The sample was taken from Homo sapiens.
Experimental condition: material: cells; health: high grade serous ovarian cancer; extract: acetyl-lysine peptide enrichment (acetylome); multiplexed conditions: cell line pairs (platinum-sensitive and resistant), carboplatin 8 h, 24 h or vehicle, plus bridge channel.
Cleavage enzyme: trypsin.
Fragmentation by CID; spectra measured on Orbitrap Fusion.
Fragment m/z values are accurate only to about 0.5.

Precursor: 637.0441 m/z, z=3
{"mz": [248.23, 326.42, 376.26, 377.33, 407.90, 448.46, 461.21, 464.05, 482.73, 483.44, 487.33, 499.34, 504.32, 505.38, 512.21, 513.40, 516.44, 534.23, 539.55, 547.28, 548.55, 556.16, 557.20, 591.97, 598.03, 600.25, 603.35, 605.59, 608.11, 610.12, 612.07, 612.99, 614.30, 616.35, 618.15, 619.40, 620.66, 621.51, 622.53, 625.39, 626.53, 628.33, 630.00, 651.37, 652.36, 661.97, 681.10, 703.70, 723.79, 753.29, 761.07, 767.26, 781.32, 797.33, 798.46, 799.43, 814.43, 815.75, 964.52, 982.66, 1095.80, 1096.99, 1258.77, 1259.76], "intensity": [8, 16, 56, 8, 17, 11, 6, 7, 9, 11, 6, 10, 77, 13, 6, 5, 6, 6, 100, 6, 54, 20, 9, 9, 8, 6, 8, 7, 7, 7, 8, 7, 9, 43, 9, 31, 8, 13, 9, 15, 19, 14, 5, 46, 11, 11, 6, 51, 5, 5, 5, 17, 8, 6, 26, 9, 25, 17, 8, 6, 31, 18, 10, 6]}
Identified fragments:
- b8-H2O(2+), 539.55
- y2, 504.32
- y1, 376.26
- b8(2+), 548.55
- b10(2+), 703.70
- y3, 651.37
- b8, 1095.80
- b5, 798.46
- y4, 814.43
- y7(2+), 556.16
- b3, 626.53
- b8 M+1, 1096.99
- b11(2+), 767.26
- y4(2+), 407.90
- y3(2+), 326.42
- y2 M+1, 505.38
- y3 M+1, 652.36
- b6(2+), 448.46
- b9, 1258.77
- y8(2+), 614.30
- b5 M+1, 799.43
- b7-H2O(2+), 482.73
- b7-H2O, 964.52
- y1 M+1, 377.33
- y4-NH3, 797.33
- b7, 982.66
- b9 M+1, 1259.76
- y2-NH3, 487.33
- y7-H2O(2+), 547.28
- b9(2+), 630.00
Likeliest peptide: [TMT6plex]-LK[Acetyl]IGDPSLYFQK[TMT6plex]
How sure: 99%
Other possibilities: none found
Elemental formula: C85[13C]8H147N17[15N]2O23 | Mass error: -1.1 ppm | Intensity explained: 67% | Bond coverage: 9 of 11 | Organism: Homo sapiens | Order taken from the database: L1-I3